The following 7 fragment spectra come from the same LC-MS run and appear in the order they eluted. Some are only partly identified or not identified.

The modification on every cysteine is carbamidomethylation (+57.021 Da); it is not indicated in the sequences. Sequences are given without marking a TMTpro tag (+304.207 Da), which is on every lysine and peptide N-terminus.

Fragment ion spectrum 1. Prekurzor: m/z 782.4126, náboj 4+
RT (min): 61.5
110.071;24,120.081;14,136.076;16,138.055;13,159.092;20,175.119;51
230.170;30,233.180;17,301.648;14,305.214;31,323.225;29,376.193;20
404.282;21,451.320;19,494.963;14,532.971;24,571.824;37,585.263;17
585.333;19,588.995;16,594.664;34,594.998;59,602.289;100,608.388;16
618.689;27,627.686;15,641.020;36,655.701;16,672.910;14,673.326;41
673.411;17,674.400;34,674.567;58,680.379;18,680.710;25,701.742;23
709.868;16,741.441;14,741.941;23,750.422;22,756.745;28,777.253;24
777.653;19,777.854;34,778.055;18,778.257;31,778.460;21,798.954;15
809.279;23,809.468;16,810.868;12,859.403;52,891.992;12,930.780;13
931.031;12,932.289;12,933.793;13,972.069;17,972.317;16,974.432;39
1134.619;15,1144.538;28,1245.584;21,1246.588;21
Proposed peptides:
1. VHELKEHN[Deamidated]GQVTGIDWAPESNR selected as M+1 [strong, 90%]
Elemental formula: C124[13C]14H215N35[15N]4O43
Assigned peaks:
110.071	imm H
159.092	imm W
175.119	y1
301.648	y5++
305.214	whole tag
376.193	y3
404.282	b1
532.971	b8+++
585.263	y5-NH3
594.664	b10+++
594.998	b10+++ iso1
602.289	y5
608.388	b5++
627.686	b11+++
672.910	b6++
673.326	y6
673.411	b6++ iso1
680.379	b13+++
680.710	b13+++ iso1
741.441	b7++
741.941	b7++ iso1
777.653	precursor-H2O++++
798.954	b8++
859.403	y7
974.432	y8
1144.538	y10
1245.584	y11
1246.588	y11 iso1

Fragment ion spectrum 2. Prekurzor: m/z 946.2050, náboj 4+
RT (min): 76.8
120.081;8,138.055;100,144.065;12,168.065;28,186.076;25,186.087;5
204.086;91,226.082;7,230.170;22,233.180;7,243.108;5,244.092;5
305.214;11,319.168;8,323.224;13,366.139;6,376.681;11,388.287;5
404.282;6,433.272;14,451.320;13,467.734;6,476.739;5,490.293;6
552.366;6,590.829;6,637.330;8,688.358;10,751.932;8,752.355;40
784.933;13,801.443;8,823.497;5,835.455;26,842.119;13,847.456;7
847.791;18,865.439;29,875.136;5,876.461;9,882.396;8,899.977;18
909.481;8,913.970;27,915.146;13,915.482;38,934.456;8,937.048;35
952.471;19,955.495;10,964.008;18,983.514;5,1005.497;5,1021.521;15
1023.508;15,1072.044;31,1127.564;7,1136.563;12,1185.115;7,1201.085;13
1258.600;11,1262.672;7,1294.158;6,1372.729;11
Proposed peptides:
1. QGM[Oxidation]DLSANQDEETDQETFQLEIDRDTK selected as M+1 [very strong, 99%]
Elemental formula: C144[13C]14H252N38[15N]4O62S
Assigned peaks:
120.081	imm F
305.214	whole tag
433.272	b1
451.320	y1
490.293	b2
552.366	y2
590.829	y7++
637.330	b3
688.358	b4-CH4SO
752.355	b4
784.933	y10++
801.443	b5-CH4SO
823.497	y4
835.455	y11++
865.439	b5
899.977	y12++
934.456	b6-H2O
952.471	b6
955.495	y13-NH3++
964.008	y13++
1005.497	b7-H2O
1021.521	y14++
1023.508	b7
1072.044	y15++
1127.564	y16-H2O++
1136.563	y16++
1201.085	y17++
1258.600	y18++

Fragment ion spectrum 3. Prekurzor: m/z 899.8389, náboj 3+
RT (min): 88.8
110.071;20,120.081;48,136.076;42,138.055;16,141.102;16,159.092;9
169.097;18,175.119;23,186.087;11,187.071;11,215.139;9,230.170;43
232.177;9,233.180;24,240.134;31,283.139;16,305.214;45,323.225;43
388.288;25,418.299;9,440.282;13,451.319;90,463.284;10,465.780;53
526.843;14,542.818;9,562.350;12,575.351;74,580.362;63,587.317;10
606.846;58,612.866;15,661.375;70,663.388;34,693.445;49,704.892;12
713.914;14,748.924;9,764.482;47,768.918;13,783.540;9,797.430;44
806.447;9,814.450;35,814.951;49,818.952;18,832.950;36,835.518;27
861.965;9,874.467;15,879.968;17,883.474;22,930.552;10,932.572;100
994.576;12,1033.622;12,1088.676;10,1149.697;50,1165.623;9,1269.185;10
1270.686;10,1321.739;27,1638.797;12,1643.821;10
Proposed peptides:
1. RLLLFSDGN[Deamidated]SQGATPAAIEK [very strong, 98%]
Elemental formula: C107[13C]14H199N27[15N]4O37
Assigned peaks:
120.081	imm F
141.102	int PA-CO
169.097	int PA
186.087	int QG
240.134	int PAA
305.214	whole tag
451.319	y1
562.350	y2-H2O
575.351	b7++
580.362	y2
661.375	b9++
693.445	y3
704.892	b10++
764.482	y4
768.918	b11++
783.540	b4-NH3
797.430	b12++
832.950	b13++
835.518	y5
874.467	b14-H2O++
883.474	b14++
932.572	y6
1033.622	y7
1149.697	b7
1321.739	b9

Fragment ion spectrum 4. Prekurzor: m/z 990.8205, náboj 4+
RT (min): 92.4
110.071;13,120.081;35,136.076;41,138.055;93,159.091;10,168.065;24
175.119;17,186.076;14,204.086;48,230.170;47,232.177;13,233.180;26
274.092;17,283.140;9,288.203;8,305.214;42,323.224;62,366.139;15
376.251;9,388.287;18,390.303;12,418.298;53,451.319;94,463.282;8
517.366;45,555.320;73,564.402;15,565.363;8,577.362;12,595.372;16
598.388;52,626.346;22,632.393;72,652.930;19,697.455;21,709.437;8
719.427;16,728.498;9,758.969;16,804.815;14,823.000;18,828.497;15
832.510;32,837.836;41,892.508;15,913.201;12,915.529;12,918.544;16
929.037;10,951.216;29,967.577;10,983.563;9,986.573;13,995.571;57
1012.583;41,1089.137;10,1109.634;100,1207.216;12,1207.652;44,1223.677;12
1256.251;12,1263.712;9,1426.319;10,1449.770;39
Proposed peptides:
1. LVN[Deamidated]SLYPDGSKPVKVPENPPSMVFK [very strong, 99%]
Elemental formula: C158[13C]28H299N33[15N]8O49S
Assigned peaks:
120.081	imm F
136.076	imm Y
305.214	whole tag
390.303	a1
418.298	b1
451.319	y1
517.366	b2
555.320	y7++
577.362	int GSK
598.388	y2
632.393	b3
697.455	y3
719.427	b4
728.498	int PVKV
804.815	b14+++
828.497	y4
832.510	b5
837.836	b15+++
892.508	b11++
913.201	b17+++
915.529	y5
918.544	y17+++
951.216	b18+++
967.577	a6
983.563	b19+++
995.571	b6
1012.583	y6
1089.137	y14++
1109.634	y7
1207.652	b8
1223.677	y8
1256.251	b15++
1426.319	b18++
1449.770	y10

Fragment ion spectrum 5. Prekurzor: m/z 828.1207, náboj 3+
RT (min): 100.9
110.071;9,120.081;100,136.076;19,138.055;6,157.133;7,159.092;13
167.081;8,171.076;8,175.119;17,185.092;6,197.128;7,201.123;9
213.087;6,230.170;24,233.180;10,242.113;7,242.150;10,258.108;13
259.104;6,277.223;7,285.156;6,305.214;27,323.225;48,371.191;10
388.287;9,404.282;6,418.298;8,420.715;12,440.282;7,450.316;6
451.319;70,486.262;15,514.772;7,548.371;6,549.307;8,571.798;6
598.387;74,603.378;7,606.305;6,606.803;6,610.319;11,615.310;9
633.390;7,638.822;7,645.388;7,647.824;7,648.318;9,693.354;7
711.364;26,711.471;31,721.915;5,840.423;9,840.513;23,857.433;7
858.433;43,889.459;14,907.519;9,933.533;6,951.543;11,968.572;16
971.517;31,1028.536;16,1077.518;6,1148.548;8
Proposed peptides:
1. MSSTFIGNSTAIQELFK [very weak, 35%]
2. M[Oxidation]SATFIGNSTAIQELFK [very weak, 35%]
3. M[Oxidation]ASTFIGNSTAIQELFK [very weak, 15%]
More than one sequence is compatible with the scan.
Assigned peaks (top candidate):
120.081	imm F
242.150	int IQ
258.108	int QE
259.104	int GNS
285.156	int IGN
305.214	whole tag
371.191	int IQE
451.319	y1
598.387	y2
610.319	b3
693.354	b4-H2O
711.364	b4
711.471	y3
840.423	b5-H2O
840.513	y4
858.433	b5
951.543	y5-NH3
968.572	y5
971.517	b6
1028.536	b7

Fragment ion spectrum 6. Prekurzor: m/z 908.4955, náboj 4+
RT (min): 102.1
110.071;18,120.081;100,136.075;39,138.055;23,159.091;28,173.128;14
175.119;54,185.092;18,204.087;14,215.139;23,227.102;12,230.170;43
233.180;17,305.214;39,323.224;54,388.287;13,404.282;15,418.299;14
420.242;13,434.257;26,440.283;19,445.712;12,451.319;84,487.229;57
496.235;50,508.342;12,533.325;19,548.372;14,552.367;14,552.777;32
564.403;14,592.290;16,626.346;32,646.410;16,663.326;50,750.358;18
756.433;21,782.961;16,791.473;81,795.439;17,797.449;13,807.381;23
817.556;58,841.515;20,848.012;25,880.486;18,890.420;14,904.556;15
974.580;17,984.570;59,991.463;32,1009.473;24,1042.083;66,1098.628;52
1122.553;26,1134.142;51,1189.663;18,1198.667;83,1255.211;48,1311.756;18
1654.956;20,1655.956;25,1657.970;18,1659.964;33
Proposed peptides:
1. DGN[Deamidated]ASGTTLLEALDCILPPTRPTDKPLR [strong, 95%]
Elemental formula: C145[13C]14H266N38[15N]4O51S
Assigned peaks:
175.119	y1
215.139	int TL
305.214	whole tag
420.242	b1
592.290	b3
663.326	b4
750.358	b5
756.433	y17+++
782.961	y11-NH3++
791.473	y11++
807.381	b6
817.556	y4
848.012	y12++
890.420	b7-H2O
904.556	y13++
984.570	y14++
991.463	b8-H2O
1009.473	b8
1042.083	y15++
1098.628	y16++
1122.553	b9
1134.142	y17++
1189.663	y18-H2O++
1198.667	y18++
1255.211	y19++
1311.756	y20++

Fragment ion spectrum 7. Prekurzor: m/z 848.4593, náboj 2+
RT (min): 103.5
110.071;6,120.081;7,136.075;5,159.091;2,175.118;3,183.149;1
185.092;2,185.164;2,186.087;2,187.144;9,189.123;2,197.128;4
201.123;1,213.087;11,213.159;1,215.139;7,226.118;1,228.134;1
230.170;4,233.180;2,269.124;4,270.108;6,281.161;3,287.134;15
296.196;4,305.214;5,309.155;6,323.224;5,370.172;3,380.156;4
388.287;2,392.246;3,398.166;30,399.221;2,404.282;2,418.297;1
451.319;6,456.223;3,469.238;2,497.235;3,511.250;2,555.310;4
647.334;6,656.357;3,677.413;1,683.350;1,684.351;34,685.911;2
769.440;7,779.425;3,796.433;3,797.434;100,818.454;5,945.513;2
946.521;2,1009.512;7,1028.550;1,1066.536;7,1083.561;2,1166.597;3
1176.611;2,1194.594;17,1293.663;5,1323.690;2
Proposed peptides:
1. SYELPDGQVITIG [very strong, 99%]
Elemental formula: C70[13C]7H123N15[15N]2O25
Assigned peaks:
136.075	imm Y
185.092	int PD-CO
185.164	int VI-CO
186.087	int GQ
187.144	int IT-CO
189.123	y2
197.128	int IT-H2O
213.087	int PD
213.159	int VI
215.139	int IT
228.134	int QV
270.108	int PDG
305.214	whole tag
392.246	b1
398.166	int PDGQ
497.235	int PDGQV
555.310	b2
656.357	a3
684.351	b3
769.440	a4
779.425	b4-H2O
797.434	b4
1009.512	b6
1066.536	b7
1166.597	a8
1194.594	b8
1293.663	b9

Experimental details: This sample is of Homo sapiens origin. Cleavage enzyme: trypsin. Instrument and fragmentation method: Orbitrap Exploris 480, HCD.